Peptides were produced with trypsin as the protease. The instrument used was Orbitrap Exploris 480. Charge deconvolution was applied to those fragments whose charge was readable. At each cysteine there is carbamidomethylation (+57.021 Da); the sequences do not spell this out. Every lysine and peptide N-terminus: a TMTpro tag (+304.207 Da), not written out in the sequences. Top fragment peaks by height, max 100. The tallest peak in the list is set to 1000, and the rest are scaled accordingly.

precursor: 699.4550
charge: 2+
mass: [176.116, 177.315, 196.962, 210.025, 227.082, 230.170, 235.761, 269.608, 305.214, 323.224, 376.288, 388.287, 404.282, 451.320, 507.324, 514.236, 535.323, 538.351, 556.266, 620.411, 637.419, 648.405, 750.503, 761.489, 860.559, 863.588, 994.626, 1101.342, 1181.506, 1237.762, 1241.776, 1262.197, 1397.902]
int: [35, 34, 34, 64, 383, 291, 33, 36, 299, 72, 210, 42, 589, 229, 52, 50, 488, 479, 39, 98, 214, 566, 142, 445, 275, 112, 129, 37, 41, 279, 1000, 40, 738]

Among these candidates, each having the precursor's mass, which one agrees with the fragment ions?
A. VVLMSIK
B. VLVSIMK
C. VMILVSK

C = VMILVSK. Matches among the b and y ions: 3 for A, 3 for B and 11 for C.

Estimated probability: 99%
Peak identities: [(451.320, "y1 +K"), (538.351, "y2 +S"), (637.419, "y3 +V"), (750.503, "y4 +L"), (863.588, "y5 +I"), (994.626, "y6 +M"), (404.282, "b1 +V"), (535.323, "b2 +M"), (648.405, "b3 +I"), (761.489, "b4 +L"), (860.559, "b5 +V"), (376.288, "a1"), (507.324, "a2"), (620.411, "a3"), (1397.902, "prec"), (305.214, "cleaved tag")]